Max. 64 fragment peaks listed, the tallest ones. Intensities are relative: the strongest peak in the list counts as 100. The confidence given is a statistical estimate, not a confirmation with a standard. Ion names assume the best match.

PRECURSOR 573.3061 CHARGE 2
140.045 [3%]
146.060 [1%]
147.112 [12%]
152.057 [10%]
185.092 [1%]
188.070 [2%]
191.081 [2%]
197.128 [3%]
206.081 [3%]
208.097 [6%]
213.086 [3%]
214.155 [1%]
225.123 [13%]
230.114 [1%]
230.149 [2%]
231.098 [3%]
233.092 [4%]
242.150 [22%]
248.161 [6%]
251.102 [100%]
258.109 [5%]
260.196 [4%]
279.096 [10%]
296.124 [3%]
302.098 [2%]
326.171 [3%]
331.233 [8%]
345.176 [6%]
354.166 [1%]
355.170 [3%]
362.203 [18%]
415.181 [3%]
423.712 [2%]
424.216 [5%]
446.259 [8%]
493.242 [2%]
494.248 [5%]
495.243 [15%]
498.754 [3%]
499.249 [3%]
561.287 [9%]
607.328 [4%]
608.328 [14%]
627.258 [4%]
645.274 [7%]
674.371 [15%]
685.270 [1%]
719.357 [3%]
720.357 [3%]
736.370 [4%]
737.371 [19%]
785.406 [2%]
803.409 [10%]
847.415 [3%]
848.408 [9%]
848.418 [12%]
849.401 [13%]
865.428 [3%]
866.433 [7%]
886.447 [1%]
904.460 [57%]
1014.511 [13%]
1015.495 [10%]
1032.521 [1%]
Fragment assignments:
147.11,y1 +K
260.20,y2 +I
331.23,y3 +A
446.26,y4 +D
561.29,y5 +D
674.37,y6 +L
803.41,y7 +E
904.46,y8 +T
1032.52,y9 +Q
242.15,b2 +LQ
785.41,y7-H2O
886.45,y8-H2O
1014.51,y9-H2O
1015.50,y9-NH3
225.12,b2-NH3
326.17,b3-NH3
214.16,a2
302.10,DDA internal
415.18,LDDA internal
Possible identities: {"LQTELDDAIK": "confident"}
Modifications: none
Elemental formula: C49H84N12O19
Theoretical neutral mass: 1144.5976 Da
Precursor error: +0.1 ppm
Protein: Nuclear anchorage protein 1 (anc-1, Q9N4M4)
Precursor neutral mass: 1144.598 Da
Order not fixed by the main ion series: none

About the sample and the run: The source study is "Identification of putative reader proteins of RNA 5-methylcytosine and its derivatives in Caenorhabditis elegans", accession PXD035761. This sample is of Caenorhabditis elegans origin. Conditions of this sample: material: whole worm lysate, RNA bait pulldown; time: gravid adult; medium: NGM plates with E. coli HB101. Proteins were subjected to digestion with trypsin. Measured on Q Exactive. Fragment peaks have been charge-reduced to 1+ wherever their charge could be determined.